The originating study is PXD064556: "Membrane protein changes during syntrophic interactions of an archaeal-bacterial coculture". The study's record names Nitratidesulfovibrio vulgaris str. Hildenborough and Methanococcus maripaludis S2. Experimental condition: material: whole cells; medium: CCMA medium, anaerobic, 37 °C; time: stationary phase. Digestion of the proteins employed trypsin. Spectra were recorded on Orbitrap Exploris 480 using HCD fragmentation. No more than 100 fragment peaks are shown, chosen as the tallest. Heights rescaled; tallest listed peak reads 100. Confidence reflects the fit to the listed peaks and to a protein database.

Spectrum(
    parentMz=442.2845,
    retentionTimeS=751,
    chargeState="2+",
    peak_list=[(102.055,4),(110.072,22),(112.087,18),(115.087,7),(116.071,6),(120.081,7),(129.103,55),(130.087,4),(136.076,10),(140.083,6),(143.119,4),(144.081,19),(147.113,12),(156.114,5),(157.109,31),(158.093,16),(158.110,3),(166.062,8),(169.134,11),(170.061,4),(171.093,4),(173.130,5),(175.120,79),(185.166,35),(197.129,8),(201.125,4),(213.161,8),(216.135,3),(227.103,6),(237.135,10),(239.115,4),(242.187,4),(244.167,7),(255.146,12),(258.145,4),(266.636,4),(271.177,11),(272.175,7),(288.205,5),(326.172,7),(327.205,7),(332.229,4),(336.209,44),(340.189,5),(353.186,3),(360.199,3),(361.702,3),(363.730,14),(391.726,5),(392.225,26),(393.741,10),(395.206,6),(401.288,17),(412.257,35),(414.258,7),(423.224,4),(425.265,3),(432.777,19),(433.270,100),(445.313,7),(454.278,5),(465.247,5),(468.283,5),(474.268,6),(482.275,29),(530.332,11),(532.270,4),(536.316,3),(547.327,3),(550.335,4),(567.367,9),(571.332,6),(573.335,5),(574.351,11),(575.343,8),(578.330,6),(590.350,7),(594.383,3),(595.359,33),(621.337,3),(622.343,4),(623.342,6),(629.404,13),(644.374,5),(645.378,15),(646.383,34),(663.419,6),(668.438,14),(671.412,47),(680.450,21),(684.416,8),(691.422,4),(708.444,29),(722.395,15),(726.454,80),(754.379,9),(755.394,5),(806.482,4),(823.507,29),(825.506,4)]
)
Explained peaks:
y1: 175.120
y2: 288.205
y3: 401.288
y4: 530.332
y5: 629.404
y6: 726.454
y6(2+): 363.730
b4: 482.275
b5: 595.359
b6: 708.444
y1-H2O: 157.109
y1-NH3: 158.093
y2-NH3: 271.177
b2-NH3: 237.135
b4-NH3: 465.247
b5-NH3: 578.330
b6-NH3: 691.422
a4: 454.278
a5: 567.367
a6: 680.450
parent-H2O(2+): 432.777
parent-NH3(2+): 433.270
internal PVE: 326.172
Imm-E: 102.055
Imm-R-NH3: 112.087
Peptide matches:
- RPVEILR picked at isotope +1 (prob. 90%)
- VIPELKGK (prob. 5%)
Mods: none
Molecular formula: C39H71N13O10
Monoisotopic mass: 881.5447 Da
Share of listed intensity explained: 44%
Cleavages seen: 6 of 6
Stretches of unproven order: none